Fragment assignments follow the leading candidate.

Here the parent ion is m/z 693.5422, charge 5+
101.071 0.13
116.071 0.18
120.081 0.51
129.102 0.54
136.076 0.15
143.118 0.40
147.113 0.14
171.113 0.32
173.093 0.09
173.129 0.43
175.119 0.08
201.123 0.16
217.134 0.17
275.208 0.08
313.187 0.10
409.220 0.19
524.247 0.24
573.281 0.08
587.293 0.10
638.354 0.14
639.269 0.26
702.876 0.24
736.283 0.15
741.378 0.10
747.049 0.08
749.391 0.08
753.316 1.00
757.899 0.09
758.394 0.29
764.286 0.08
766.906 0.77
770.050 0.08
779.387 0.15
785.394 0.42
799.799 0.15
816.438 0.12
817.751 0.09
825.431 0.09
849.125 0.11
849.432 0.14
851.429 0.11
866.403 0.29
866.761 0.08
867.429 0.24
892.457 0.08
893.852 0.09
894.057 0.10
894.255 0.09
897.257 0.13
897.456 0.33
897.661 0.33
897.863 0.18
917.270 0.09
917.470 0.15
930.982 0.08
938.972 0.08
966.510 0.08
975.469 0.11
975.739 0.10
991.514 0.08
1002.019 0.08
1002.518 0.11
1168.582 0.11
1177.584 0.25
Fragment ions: {"y1 +R": 175.119, "y3 +YA": 409.220, "y4 +D": 524.247, "y5 +D": 639.269, "y6 +N": 753.316, "y7 +I": 866.403, "b20+++": 747.049, "b21++ +D": 1177.584, "b21+++": 785.394, "b23+++ +PF": 866.761, "y6-NH3": 736.283, "b21-H2O++": 1168.582, "imm F": 120.081, "imm Y": 136.076}
Proposed peptide: EGTPFKKPIVEFSYKDDSLGDPFINDDYAR (confidence 90%)
Modifications: none | Formula: C158H231N37O51 | Monoisotopic mass: 3462.6620 Da | Precursor mass error: +3.6 ppm | Bond coverage: 8 of 29 | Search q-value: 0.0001 | Taxon: Akkermansia muciniphila | Order not shown by the fragments: E1-G20, P22-F23, Y28-A29

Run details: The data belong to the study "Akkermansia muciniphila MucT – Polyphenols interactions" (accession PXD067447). The sample under study is from Akkermansia muciniphila ATCC BAA-835. Proteolysis was carried out with trypsin. Instrument and fragmentation method: Orbitrap Exploris 480, HCD.